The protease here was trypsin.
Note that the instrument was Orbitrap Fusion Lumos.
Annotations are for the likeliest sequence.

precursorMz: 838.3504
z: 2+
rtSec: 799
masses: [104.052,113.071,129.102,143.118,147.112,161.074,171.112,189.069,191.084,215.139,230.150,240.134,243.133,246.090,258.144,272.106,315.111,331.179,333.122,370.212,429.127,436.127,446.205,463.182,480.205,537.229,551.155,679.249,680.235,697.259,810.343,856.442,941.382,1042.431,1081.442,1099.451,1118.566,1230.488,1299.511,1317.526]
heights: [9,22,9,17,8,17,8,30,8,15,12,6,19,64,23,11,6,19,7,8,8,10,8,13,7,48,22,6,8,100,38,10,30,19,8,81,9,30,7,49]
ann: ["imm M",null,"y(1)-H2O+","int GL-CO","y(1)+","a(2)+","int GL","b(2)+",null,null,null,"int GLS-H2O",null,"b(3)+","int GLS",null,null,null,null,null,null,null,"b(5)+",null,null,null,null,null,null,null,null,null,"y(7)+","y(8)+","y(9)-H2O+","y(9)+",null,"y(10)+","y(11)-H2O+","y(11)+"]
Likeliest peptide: GMGLSMGTM(+15.99)IC(+57.02)GW(+15.99)DK
Probability: 99%
Mods: oxidation on M9, carbamidomethylation on C11 and oxidation on W13
Theoretical neutral mass: 1674.6874 Da
Explained intensity: 51%
Neutral mass: 1674.686 Da